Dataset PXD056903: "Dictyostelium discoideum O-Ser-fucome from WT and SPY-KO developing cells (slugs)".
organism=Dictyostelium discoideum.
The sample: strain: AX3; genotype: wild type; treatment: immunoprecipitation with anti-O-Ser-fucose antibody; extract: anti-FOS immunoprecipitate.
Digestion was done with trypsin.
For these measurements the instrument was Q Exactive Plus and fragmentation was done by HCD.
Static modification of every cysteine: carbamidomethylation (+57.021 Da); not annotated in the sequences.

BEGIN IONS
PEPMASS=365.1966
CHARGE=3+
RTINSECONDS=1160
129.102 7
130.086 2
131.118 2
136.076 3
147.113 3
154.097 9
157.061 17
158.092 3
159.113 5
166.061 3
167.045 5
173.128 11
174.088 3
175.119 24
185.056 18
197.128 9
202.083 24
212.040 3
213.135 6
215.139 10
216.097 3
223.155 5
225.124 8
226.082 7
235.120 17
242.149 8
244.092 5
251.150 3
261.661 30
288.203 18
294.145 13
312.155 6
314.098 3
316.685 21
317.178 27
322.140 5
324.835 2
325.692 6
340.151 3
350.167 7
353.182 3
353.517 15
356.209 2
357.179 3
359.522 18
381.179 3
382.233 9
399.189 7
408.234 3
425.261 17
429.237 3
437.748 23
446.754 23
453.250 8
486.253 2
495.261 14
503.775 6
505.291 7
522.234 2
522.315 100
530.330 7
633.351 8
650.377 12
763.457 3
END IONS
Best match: SNELQPHIR
Conf.: firm
Other candidates: n/a
Mods: none | Molecular formula: C46H76N16O15 | Monoisotopic mass: 1092.5676 Da | Error: +0.3 ppm | Organism: Dictyostelium discoideum | Precursor neutral mass: 1092.568 Da | Order taken from the database: none
What each peak is:
| m/z | ion |
|---|---|
| 175.12 | y1 +R |
| 288.20 | y2 +I |
| 425.26 | y3 +H |
| 213.14 | y3(2+) |
| 522.32 | y4 +P |
| 261.66 | y4(2+) |
| 650.38 | y5 +Q |
| 325.69 | y5(2+) |
| 763.46 | y6 +L |
| 382.23 | y6(2+) |
| 446.75 | y7(2+) +E |
| 503.78 | y8(2+) +N |
| 202.08 | b2 +SN |
| 158.09 | y1-17 |
| 408.23 | y3-17 |
| 505.29 | y4-17 |
| 633.35 | y5-17 |
| 317.18 | y5-17(2+) |
| 437.75 | y7-18(2+) |
| 495.26 | y8-17(2+) |
| 185.06 | b2-17 |
| 314.10 | b3-17 |
| 174.09 | a2 |
| 359.52 | precursor-17(3+) |
| 216.10 | int NE-28 |
| 223.16 | int HI-28 |
| 226.08 | int NE-18 |
| 235.12 | int PH |
| 242.15 | int LQ |
| 244.09 | int NE |
| 251.15 | int HI |
| 357.18 | int NEL |